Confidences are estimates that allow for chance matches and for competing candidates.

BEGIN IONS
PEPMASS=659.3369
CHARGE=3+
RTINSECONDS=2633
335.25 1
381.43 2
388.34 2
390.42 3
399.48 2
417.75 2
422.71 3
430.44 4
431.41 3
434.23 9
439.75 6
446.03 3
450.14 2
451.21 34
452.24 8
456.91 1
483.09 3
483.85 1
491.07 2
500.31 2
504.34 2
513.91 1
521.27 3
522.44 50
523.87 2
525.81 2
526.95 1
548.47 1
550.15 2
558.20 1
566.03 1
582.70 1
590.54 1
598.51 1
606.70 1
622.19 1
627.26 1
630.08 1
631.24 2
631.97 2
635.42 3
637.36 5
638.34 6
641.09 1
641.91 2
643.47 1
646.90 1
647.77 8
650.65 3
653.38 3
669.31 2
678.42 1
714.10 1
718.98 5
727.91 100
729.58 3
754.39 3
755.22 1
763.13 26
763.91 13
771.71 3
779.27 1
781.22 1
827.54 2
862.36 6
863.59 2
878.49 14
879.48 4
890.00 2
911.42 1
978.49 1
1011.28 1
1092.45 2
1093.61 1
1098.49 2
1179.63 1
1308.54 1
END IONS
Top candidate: [+304.2071]-EPM[+15.9949]TVSS[+27.9949]DQMAK[+304.2071] (60%); alternatively [+304.2071]-EP[+15.9949]MTVSS[+27.9949]DQMAK[+304.2071] (15%); alternatively [+304.2071]-EPM[+15.9949]TVS[+27.9949]SDQMAK[+304.2071] (15%)
These differ only in where the modification sits.
Source protein: Carbonic anhydrase 3 (Ca3, P16015)
Residues: 213-224
Protein's organism: Mus musculus
Measured neutral mass: 1974.989 Da
Marked peaks, taking the likeliest candidate:
ion	m/z
y1	451.21
y2	522.44
b1	434.23
b5	878.49
b10++	727.91
y2-H2O	504.34
y3-H2O	635.42
b10-H2O++	718.98
b11-H2O++	754.39
y11-H2O++ or b11++	763.13
y1 M+1	452.24

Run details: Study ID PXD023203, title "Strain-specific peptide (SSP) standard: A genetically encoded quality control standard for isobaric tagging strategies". The material is from Mus musculus. Conditions of this sample: material: liver; mixed channels: liver from 8 mouse strains (129S1/SvImJ, A/J, C57BL/6J, CAST/EiJ, NOD/ShiLtJ, NZO/HlLtJ, PWK/PhJ, WSB/EiJ). Enzymatic digestion was performed using trypsin. Spectra were acquired by CID fragmentation; the instrument was Orbitrap Eclipse. MS2 resolution: low (0.5 m/z tolerance).